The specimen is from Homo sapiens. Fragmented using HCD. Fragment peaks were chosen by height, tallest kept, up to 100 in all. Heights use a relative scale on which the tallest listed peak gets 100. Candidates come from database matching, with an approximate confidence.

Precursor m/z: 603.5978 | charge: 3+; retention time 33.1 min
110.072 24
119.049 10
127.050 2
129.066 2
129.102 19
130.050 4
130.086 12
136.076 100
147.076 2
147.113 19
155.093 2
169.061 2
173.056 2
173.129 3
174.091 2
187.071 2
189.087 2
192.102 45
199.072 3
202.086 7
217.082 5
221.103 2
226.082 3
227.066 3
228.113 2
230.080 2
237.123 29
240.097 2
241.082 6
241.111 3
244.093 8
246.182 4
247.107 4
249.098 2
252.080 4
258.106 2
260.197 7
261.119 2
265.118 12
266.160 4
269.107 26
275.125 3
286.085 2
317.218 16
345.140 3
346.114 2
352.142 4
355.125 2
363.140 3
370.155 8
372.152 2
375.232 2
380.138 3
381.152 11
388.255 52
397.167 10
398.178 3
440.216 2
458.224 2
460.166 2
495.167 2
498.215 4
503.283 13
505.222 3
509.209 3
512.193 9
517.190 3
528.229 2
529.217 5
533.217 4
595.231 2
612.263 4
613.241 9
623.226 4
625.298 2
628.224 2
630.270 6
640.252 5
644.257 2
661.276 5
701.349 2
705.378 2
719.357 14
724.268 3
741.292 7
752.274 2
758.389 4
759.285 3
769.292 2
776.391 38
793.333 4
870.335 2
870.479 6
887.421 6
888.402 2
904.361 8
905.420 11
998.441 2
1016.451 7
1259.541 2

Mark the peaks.
y1 = 147.113; y2 = 260.197; y3 = 317.218; y4 = 388.255; y5 = 503.283; y7 = 719.357; y9 = 905.420; b2 = 265.118; b4 = 533.217; b5 = 661.276; b7 = 904.361; y1-H2O = 129.102; y1-NH3 = 130.086; y7-H2O = 701.349; y9-NH3 = 888.402; y10-NH3 = 1016.451; y12-NH3 = 1259.541; y12-NH3++ = 630.270; b2-H2O = 247.107; b4-H2O++ = 258.106; b6-NH3++ = 380.138; a2 = 237.123; a4 = 505.222; internal AG = 129.066; internal EG-H2O = 169.061; internal GD = 173.056; internal EG = 187.071; internal DT-CO = 189.087; internal DT-H2O = 199.072; internal DT = 217.082; internal MH-CO = 241.111; internal QD = 244.093; internal MH = 269.107; internal TDAG = 345.140; internal TMH-H2O = 352.142; internal TMH = 370.155; internal QDQ = 372.152; internal HQD = 381.152; internal MHQ = 397.167; internal TMHQ = 498.215; internal HQDQ = 509.209; internal MHQD = 512.193; immonium H = 110.072; immonium Y = 136.076

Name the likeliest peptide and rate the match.
YTMHQDQEGDTDAGLK, confident

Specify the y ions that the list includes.
y1, y2, y3, y4, y5, y7 and y9.

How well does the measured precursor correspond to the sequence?
The theoretical m/z is 603.5967, which gives an error of +1.8 ppm.